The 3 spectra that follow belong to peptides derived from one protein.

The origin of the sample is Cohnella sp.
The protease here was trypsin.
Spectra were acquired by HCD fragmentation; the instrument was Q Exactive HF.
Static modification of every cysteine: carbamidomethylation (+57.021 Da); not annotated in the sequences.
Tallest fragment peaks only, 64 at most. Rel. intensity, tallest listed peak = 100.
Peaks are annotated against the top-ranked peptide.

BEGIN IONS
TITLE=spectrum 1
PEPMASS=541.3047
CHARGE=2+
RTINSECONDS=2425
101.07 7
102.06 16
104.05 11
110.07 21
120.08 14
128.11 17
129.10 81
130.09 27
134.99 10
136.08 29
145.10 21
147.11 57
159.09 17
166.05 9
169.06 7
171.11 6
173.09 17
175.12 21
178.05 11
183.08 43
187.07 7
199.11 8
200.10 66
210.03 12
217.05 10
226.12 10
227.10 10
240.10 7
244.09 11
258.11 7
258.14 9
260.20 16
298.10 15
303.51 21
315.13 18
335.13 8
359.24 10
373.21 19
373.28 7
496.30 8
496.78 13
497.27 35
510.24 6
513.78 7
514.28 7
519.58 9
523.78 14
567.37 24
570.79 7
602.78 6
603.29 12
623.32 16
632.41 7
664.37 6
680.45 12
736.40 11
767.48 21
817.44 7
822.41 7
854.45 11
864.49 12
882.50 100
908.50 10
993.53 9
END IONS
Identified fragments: 101.07: immonium Q; 110.07: immonium H; 129.10: y1-H2O; 130.09: y1-NH3; 147.11: y1; 171.11: int(LG); 183.08: b2-NH3; 200.10: b2; 244.09: int(QD); 258.14: int(SLG); 260.20: y2; 298.10: b3-NH3; 315.13: b3; 373.28: y3; 496.78: y9-H2O²⁺; 497.27: y9-NH3²⁺; 567.37: y5; 680.45: y6; 767.48: y7; 822.41: b8; 864.49: y8-H2O; 882.50: y8
Best match: AQDSLGHLLK
Estimated confidence: 99%

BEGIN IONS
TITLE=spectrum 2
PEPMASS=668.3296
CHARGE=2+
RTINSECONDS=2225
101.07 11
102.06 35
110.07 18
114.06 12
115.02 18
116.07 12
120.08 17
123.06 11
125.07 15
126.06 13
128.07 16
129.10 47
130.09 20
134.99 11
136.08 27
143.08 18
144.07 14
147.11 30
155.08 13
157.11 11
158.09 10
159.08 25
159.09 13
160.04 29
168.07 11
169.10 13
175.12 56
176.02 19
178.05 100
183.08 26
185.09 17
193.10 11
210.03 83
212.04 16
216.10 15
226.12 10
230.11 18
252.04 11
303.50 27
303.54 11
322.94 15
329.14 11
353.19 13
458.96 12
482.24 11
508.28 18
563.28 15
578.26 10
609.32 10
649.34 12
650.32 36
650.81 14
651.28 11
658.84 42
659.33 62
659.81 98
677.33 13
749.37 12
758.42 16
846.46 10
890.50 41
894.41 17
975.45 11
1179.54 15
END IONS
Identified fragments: 102.06: immonium E; 136.08: immonium Y; 157.11: y1-H2O; 158.09: y1-NH3; 159.09: immonium W; 175.12: y1; 578.26: b4; 649.34: a5; 659.33: y5; 659.81: precursor-NH3²⁺; 677.33: b5; 975.45: b8; 1179.54: y9
Best match: RYEEVPSNWR
Estimated confidence: 98%

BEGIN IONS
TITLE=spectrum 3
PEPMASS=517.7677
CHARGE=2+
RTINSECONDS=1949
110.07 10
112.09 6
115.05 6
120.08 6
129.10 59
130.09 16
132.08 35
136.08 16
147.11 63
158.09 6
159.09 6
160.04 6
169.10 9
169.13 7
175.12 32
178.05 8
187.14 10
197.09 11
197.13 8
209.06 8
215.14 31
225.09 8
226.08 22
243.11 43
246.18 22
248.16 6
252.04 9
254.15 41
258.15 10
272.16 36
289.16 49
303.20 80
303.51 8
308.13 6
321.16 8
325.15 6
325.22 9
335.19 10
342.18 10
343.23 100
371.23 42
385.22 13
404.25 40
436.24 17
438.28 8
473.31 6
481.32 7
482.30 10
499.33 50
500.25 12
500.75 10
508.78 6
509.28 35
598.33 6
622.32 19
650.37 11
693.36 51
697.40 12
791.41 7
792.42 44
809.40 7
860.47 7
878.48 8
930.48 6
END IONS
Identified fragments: 129.10: y1-H2O; 130.09: y1-NH3; 147.11: y1; 159.09: immonium W; 226.08: b2-NH3; 243.11: b2; 248.16: y2; 325.15: b3-NH3; 335.19: y3; 342.18: b3; 436.24: y4; 622.32: y5; 693.36: y6; 792.42: y7
Best match: NQVAWTSTK
Estimated confidence: 99%

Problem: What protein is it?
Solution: Carbamoyl phosphate synthase small chain (carA, A0ABT6TI76, Cohnella hashimotonis).

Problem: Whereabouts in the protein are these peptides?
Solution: RYEEVPSNWR (82-91), AQDSLGHLLK (92-101), NQVAWTSTK (152-160).

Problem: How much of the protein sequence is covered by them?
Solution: They cover 8% of the protein, 29 of its 381 residues.